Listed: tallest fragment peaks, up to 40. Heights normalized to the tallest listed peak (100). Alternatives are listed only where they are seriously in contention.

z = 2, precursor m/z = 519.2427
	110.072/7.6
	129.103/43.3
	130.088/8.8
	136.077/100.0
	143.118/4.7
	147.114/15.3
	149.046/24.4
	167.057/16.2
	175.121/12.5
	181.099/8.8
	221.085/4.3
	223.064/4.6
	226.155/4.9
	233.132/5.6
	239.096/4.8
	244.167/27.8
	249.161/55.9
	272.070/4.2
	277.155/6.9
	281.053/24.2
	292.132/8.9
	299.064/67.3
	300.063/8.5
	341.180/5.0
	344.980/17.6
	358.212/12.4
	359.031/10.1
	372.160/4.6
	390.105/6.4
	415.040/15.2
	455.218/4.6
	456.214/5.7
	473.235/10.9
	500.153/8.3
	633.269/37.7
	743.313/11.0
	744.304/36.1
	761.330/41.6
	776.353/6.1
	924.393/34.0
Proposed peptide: IYQC(+57.02)DNPK
Posterior probability: 0.99
Elemental formula: C44H68N12O15S | Precursor mass error: +5.8 ppm | Cleavages seen: 7 of 7 | Protein match: protein-synthesizing GTPase (eIF2g, Q684K3) | Taxon: Bombyx mori | Precursor neutral mass: 1036.471 Da | Order not shown by the fragments: none
Explained peaks: 129.103 is y1-H2O, 130.088 is y1-NH3, 136.077 is immonium Y, 147.114 is y1, 226.155 is y2-H2O, 244.167 is y2, 249.161 is a2, 277.155 is b2, 292.132 is YQ internal, 341.180 is y3-NH3, 358.212 is y3, 372.160 is y6-H2O++, 456.214 is y4-NH3, 473.235 is y4, 633.269 is y5, 743.313 is y6-H2O, 744.304 is y6-NH3, 761.330 is y6, 924.393 is y7

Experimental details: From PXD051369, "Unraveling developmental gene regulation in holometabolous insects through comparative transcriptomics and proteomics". Biological source: Bombyx mori. Experimental condition: material: whole animal; time: egg, freshly laid (white); stage: egg. Proteolysis: trypsin. Spectra were acquired by HCD fragmentation; the instrument was Orbitrap Exploris 480.